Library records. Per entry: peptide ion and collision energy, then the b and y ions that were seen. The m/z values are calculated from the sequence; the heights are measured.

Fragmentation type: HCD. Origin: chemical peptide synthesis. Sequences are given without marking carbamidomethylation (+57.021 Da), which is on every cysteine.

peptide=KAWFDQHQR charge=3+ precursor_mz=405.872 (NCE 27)
175.119 [28] "y1"
200.139 [7] "b2"
220.622 [33] "y3 2+"
284.651 [25] "y4 2+"
303.178 [76] "y2"
342.165 [13] "y5 2+"
386.219 [6] "b3"
415.699 [64] "y6 2+"
440.236 [63] "y3"
457.219 [3] "b7 2+"
508.738 [76] "y7 2+"
533.287 [7] "b4"
544.257 [100] "y8 2+"
568.295 [34] "y4"
648.314 [32] "b5"
683.322 [56] "y5"
776.373 [5] "b6"
830.390 [78] "y6"
1016.470 [1] "y7"

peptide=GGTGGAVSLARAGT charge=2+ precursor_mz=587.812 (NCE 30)
115.050 [2] "b2"
216.098 [10] "b3"
273.119 [8] "b4"
330.141 [6] "b5"
401.178 [15] "b6"
475.262 [18] "y5"
500.246 [10] "b7"
675.378 [100] "y7"
700.362 [4] "b9"
774.447 [68] "y8"
845.484 [15] "y9"
902.505 [23] "y10"
959.527 [21] "y11"

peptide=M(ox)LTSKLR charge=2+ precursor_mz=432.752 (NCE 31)
175.119 [20] "y1"
261.127 [18] "b2"
288.203 [8] "y2"
302.692 [10] "y5 2+"
359.235 [4] "y6 2+"
362.174 [3] "b3"
416.298 [7] "y3"
503.330 [35] "y4"
604.378 [100] "y5"
690.385 [2] "b6"
717.462 [16] "y6"

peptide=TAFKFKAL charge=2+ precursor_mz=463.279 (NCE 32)
132.102 [50] "y1"
173.092 [100] "b2"
203.139 [33] "y2"
303.702 [10] "y5 2+"
320.160 [10] "b3"
331.234 [45] "y3"
377.237 [57] "y6 2+"
397.732 [21] "b7 2+"
412.755 [36] "y7 2+"
448.255 [7] "b4"
478.302 [60] "y4"
595.324 [24] "b5"
606.397 [69] "y5"
723.419 [5] "b6"
753.466 [69] "y6"
794.456 [10] "b7"
824.503 [12] "y7"

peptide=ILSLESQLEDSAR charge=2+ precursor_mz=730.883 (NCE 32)
175.119 [11] "y1"
227.175 [41] "b2"
246.156 [4] "y2"
314.207 [27] "b3"
333.188 [25] "y3"
427.292 [1] "b4"
448.215 [18] "y4"
453.220 [2] "y8 2+"
556.334 [3] "b5"
577.258 [27] "y5"
674.341 [1] "y12 2+"
690.342 [36] "y6"
818.400 [17] "y7"
905.432 [85] "y8"
1034.475 [61] "y9"
1147.559 [21] "y10"
1234.591 [100] "y11"
1347.675 [7] "y12"

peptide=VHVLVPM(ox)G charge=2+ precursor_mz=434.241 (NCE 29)
223.075 [16] "y2"
237.135 [39] "b2"
274.681 [2] "b5 2+"
320.127 [85] "y3"
323.208 [22] "b6 2+"
336.203 [28] "b3"
396.725 [2] "b7 2+"
419.196 [2] "y4"
449.287 [46] "b4"
548.355 [100] "b5"
645.408 [2] "b6"

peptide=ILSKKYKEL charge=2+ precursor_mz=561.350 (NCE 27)
132.102 [3] "y1"
227.175 [37] "b2"
261.145 [6] "y2"
314.207 [5] "b3"
389.239 [7] "y3"
404.750 [2] "y6 2+"
431.281 [13] "b7 2+"
442.302 [2] "b4"
448.266 [54] "y7 2+"
495.803 [60] "b8 2+"
504.808 [96] "y8 2+"
570.397 [9] "b5"
680.398 [20] "y5"
733.461 [10] "b6"
808.493 [12] "y6"
861.556 [14] "b7"
895.525 [100] "y7"
990.598 [4] "b8"
1008.609 [18] "y8"

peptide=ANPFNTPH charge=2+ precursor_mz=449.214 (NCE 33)
156.077 [92] "y1"
186.087 [30] "b2"
253.130 [100] "y2"
354.177 [9] "y3"
356.674 [67] "y6 2+"
468.220 [31] "y4"
615.289 [37] "y5"
712.341 [33] "y6"